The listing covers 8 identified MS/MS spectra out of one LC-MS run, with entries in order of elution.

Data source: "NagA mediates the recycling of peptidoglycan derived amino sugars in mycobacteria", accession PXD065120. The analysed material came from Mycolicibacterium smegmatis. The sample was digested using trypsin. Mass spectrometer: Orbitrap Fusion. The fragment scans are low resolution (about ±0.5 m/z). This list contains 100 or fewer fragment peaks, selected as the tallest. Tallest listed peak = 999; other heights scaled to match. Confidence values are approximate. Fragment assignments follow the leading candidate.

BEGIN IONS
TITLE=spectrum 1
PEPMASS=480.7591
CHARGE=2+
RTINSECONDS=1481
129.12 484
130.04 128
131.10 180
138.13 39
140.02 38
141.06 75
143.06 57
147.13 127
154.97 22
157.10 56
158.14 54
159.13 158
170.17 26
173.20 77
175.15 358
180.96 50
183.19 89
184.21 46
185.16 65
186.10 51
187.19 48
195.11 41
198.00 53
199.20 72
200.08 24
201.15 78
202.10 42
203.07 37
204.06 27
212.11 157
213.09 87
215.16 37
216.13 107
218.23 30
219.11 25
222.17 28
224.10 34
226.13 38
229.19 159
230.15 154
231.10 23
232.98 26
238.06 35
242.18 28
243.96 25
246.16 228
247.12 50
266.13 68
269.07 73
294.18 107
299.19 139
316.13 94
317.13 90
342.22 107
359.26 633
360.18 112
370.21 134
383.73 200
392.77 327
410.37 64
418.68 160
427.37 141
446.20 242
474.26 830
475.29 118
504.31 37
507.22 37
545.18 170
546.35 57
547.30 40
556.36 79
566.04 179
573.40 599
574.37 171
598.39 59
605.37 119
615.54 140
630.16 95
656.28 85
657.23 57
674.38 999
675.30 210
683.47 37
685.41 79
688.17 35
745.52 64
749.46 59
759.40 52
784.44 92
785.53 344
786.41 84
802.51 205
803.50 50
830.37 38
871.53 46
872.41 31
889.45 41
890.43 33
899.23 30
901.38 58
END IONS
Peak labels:
ion	m/z
y6	674.38
y4	474.26
y3	359.26
y5	573.40
y1	175.15
y7-H2O++	392.77
y2	246.16
y6 isotope	675.30
y7	802.51
a2	131.10
y5 isotope	574.37
y2-NH3	229.19
b2	159.13
b4-H2O	370.21
y4 isotope	475.29
y3 isotope	360.18
y3-NH3	342.22
y7-H2O	784.44
y5-NH3	556.36
b2-H2O	141.06
b3-H2O	269.07
y1-H2O	157.10
y7 isotope	803.50
y8-H2O	871.53
y8	889.45
Candidate sequences:
#1 ASQTVDIAR - 99%

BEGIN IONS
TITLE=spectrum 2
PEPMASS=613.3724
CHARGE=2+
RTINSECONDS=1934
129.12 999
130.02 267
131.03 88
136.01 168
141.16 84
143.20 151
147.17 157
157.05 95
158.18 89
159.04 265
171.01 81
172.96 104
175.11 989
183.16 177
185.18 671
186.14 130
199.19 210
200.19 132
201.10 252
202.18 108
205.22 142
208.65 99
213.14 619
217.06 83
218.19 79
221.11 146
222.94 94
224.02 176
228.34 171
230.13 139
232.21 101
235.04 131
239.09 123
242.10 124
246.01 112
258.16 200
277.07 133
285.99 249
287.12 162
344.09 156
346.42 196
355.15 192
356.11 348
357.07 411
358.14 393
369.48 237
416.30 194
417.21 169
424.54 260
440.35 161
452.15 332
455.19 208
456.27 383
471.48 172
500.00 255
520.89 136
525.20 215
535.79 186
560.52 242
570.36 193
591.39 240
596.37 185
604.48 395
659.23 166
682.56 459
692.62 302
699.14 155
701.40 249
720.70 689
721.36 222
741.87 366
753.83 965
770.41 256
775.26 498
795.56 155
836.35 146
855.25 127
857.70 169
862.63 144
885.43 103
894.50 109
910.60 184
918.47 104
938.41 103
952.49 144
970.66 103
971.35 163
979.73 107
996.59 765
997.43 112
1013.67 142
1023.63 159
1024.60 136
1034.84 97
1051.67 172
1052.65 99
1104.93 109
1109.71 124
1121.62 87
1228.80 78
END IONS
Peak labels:
ion	m/z
y1	175.11
a2	185.18
b2	213.14
p-H2O++	604.48
y4	456.27
b7	770.41
b6-H2O	596.37
b10	1051.67
y9	1013.67
y2	246.01
b10 isotope	1052.65
y1-H2O	157.05
Candidate sequences:
#1 VLSNLSRPLAR - 95%

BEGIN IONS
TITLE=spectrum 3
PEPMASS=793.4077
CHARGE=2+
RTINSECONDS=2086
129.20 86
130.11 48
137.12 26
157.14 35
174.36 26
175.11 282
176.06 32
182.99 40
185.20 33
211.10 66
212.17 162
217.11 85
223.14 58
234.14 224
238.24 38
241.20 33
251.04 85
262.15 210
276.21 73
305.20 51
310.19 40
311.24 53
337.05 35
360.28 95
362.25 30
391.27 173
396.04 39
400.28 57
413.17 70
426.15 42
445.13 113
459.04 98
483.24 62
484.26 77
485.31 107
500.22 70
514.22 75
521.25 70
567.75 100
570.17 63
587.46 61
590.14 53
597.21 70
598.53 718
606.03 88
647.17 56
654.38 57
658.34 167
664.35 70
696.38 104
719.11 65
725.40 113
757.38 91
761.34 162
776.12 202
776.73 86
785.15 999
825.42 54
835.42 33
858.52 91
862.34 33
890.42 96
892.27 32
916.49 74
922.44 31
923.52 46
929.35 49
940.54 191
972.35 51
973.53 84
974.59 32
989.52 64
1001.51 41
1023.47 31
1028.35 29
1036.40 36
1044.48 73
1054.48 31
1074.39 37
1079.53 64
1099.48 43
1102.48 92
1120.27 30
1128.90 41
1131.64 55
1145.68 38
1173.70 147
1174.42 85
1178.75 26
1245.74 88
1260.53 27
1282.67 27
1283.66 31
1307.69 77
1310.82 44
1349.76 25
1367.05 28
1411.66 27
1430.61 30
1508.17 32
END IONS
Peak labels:
ion	m/z
y10++	598.53
y1	175.11
a2	234.14
b2	262.15
y8	940.54
b3	391.27
b6	761.34
b10	1173.70
y6	696.38
b7	890.42
b9	1102.48
y11-NH3	1307.69
y4	484.26
y2	276.21
y9-NH3	1079.53
b8	989.52
y7	825.42
y8-NH3	923.52
y1-H2O	157.14
y8-H2O	922.44
b12	1411.66
a11	1282.67
Candidate sequences:
#1 NFEVRDEVIAHTR - 99%

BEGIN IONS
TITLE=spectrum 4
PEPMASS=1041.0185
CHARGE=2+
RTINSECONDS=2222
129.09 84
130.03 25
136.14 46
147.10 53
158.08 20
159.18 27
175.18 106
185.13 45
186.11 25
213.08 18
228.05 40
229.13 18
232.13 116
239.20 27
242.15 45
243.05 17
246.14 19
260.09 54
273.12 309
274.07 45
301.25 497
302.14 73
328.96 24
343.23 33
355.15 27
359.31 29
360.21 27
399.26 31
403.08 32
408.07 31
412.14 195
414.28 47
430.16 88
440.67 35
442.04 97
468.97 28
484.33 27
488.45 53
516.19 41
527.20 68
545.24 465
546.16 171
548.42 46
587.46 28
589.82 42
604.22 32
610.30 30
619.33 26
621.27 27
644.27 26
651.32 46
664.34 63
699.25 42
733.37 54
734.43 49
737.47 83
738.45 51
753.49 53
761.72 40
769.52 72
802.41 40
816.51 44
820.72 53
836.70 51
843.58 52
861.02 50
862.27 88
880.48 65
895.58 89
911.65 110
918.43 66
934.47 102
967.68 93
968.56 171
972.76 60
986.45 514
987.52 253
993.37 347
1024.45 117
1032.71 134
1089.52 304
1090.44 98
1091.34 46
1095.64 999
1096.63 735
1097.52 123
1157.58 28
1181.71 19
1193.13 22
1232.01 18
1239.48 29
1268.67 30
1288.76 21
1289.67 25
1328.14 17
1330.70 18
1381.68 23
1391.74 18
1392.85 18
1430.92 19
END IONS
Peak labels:
ion	m/z
y10	1095.64
y10 isotope	1096.63
b9	986.45
b2	301.25
b4	545.24
a2	273.12
b9 isotope	987.52
b3-H2O	412.14
b4 isotope	546.16
b17++	911.65
b16++	862.27
b3	430.16
y1-H2O	129.09
b4-H2O	527.20
y2	260.09
y4	488.45
y1	147.10
y10++	548.42
Y immonium	136.14
y2-H2O	242.15
b11	1239.48
y3	359.31
y5	587.46
Candidate sequences:
#1 HYEDPSAADPRPSAVEVIK - 99%

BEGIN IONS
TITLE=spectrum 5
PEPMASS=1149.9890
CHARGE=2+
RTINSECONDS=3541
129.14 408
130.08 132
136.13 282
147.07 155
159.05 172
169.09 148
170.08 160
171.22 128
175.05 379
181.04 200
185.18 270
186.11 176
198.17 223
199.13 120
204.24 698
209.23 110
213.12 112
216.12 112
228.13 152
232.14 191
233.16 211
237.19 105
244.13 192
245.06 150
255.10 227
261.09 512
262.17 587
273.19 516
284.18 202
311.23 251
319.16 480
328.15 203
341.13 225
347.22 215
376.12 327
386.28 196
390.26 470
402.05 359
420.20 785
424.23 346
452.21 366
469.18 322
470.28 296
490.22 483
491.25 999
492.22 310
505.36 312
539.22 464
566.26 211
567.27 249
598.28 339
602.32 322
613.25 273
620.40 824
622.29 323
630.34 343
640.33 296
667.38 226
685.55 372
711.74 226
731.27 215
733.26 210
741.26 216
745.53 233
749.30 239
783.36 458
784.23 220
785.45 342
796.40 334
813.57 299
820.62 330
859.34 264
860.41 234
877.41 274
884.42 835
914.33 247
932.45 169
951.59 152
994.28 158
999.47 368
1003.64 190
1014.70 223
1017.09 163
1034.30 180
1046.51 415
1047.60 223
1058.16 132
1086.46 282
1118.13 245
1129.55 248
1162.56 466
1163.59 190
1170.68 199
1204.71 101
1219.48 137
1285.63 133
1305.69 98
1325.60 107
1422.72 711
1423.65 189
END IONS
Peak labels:
ion	m/z
y5	491.25
y8	884.42
y6	620.40
b4	420.20
y12	1422.72
y2	204.24
b3	273.19
y3	319.16
y4	390.26
y10	1162.56
y7	783.36
y1-H2O	129.14
y9	999.47
b6-H2O	630.34
y5 isotope	492.22
Y immonium	136.13
b9	877.41
b9-H2O	859.34
b7	749.30
b3-H2O	255.10
y7 isotope	784.23
b7-H2O	731.27
y10 isotope	1163.59
y12 isotope	1423.65
b2	159.05
y1	147.07
y11	1325.60
Candidate sequences:
#1 GTNM[Oxidation]LDTGAPYYDTYETADGK - 99%

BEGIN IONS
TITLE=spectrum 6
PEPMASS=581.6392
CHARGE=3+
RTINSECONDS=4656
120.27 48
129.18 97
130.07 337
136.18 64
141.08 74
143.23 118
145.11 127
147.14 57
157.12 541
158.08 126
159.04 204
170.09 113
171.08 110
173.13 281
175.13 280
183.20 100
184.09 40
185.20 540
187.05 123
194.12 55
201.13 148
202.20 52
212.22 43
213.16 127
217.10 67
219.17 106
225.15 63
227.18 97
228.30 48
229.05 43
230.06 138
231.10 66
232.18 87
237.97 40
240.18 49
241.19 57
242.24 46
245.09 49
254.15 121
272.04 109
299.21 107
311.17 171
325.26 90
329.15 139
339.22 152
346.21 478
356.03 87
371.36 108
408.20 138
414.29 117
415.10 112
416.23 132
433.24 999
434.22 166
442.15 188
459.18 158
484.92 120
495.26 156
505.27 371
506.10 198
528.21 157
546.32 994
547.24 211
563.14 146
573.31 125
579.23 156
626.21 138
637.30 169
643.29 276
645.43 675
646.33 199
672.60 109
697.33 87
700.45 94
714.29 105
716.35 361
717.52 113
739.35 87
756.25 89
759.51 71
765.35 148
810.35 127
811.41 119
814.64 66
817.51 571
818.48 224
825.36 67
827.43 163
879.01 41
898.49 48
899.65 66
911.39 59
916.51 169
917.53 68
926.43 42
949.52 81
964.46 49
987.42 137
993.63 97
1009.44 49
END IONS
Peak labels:
ion	m/z
y4	433.24
y5	546.32
y6	645.43
y8	817.51
a2 or y1-H2O	157.12
b2	185.20
y3	346.21
b10-H2O++	505.27
y7	716.35
y1	175.13
b6	643.29
y8 isotope	818.48
y5 isotope	547.24
y6 isotope	646.33
y9	916.51
y4 isotope	434.22
b8	827.43
b5	528.21
y3-NH3	329.15
y4-NH3	416.23
y2++	145.11
b4 or b8++	414.29
y7 isotope	717.52
b3	299.21
b7-NH3	739.35
y9 isotope	917.53
y4++	217.10
b9	926.43
Candidate sequences:
#1 AINDNDLAVTAVLSGNR - 99%

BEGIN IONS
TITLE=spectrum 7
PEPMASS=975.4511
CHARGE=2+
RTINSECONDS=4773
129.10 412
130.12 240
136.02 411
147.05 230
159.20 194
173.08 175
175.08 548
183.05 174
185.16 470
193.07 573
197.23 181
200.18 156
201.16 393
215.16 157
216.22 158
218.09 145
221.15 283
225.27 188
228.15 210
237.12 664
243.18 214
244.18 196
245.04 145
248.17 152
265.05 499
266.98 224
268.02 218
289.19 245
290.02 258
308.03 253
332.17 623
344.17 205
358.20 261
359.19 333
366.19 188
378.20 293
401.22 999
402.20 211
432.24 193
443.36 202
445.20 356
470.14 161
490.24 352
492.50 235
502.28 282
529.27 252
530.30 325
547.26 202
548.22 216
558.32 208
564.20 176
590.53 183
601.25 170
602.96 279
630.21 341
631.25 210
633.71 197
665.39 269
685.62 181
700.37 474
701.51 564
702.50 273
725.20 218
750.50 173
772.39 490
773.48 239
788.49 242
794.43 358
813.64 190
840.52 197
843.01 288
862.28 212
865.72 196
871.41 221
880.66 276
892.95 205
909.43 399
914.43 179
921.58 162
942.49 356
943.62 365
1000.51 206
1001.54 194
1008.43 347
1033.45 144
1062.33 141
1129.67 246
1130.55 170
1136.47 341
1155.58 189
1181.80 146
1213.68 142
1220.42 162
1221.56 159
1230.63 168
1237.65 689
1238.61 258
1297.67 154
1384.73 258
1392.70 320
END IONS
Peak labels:
ion	m/z
y3	401.22
y10	1237.65
b3	332.17
y1	175.08
b2	185.16
Y immonium	136.02
y7	909.43
y6	794.43
b8	942.49
y8	1008.43
y9	1136.47
y5	665.39
y10 isotope	1238.61
y11	1384.73
b5-H2O	548.22
y3 isotope	402.20
y4-NH3	547.26
a8	914.43
y4	564.20
Candidate sequences:
#1 LAM[Oxidation]FSFTQVDETYPER - 99%

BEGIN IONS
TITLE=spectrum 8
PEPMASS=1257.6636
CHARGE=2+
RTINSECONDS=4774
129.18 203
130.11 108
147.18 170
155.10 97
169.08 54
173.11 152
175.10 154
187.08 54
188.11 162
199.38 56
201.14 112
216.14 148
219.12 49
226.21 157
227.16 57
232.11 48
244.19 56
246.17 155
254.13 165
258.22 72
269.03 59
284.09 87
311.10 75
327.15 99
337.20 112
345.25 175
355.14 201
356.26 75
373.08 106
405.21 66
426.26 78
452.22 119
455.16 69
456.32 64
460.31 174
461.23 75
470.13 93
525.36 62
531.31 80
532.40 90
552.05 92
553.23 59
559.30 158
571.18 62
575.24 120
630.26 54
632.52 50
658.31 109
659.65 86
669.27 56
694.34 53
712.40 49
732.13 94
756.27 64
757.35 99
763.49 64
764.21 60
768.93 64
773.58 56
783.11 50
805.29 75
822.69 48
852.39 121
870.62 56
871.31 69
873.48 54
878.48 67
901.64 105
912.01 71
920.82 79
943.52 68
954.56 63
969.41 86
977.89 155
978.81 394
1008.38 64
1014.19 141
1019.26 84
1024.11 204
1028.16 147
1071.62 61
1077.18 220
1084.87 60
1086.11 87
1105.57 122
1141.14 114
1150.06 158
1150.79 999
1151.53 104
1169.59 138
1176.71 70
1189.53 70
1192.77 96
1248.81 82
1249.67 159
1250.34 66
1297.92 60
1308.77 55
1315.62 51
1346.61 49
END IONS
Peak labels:
ion	m/z
y1-H2O	129.18
y3	345.25
y4	460.31
y1	147.18
a2	188.11
y23++	1150.06
y2	246.17
b2	216.14
b21++	1028.16
y11	1169.59
y5	575.24
b5-NH3	452.22
b8-NH3	757.35
p-H2O++	1248.81
y4 isotope	461.23
b13	1189.53
y12-NH3	1308.77
b9	873.48
Candidate sequences:
#1 NTPGVTGFVGATSRPSPLSLDDVVK - 99%